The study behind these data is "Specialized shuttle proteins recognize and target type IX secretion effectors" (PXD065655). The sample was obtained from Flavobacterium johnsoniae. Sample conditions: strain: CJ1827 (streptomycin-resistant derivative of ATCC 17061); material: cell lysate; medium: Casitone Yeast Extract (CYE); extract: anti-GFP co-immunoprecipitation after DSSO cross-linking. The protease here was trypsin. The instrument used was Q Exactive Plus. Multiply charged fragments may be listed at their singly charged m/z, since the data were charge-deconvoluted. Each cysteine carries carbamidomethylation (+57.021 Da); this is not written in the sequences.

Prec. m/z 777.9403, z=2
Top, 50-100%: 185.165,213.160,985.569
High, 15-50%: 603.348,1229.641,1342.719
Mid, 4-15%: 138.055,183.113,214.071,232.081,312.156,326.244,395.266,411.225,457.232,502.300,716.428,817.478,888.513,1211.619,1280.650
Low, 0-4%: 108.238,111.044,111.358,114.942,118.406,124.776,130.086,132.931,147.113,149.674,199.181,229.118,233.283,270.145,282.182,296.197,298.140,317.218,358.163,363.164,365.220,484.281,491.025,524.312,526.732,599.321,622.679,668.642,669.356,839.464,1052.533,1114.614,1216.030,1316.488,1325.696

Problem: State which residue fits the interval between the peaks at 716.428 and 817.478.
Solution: That is a gap of 101.050, so it matches threonine (T) (residue mass 101.048).

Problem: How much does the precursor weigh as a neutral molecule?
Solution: 1553.866 Da, from (m/z − 1.00728) × 2.

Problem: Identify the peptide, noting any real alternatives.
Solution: {"VILS[+27.9949]EPATITNAAVK": "probable, 85%"}

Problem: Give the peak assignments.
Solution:
ion	m/z
y1	147.113
y3	317.218
y5	502.300
y6	603.348
y7	716.428
y8	817.478
y9	888.513
y10	985.569
y11	1114.614
y12	1229.641
y13	1342.719
b2	213.160
b3	326.244
b8	839.464
y1-17	130.086
y10-18^2	484.281
y12-18	1211.619
y13-17	1325.696
a2	185.165
internal LS[+27.9949]	229.118
internal PAT	270.145
internal EPA	298.140
internal LS[+27.9949]E	358.163

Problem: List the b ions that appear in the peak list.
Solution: b2, b3 and b8.

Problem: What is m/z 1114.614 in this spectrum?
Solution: m/z 1114.614 is due to y11, that is, the last 11 residues (EPATITNAAVK), charge 1+.

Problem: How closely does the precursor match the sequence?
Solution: The m/z should be 777.9405 in theory, so the error is -0.3 ppm.

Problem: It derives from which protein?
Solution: T9SS type B sorting domain-containing protein (Fjoh_4934, A5FA40), residues 613 to 627.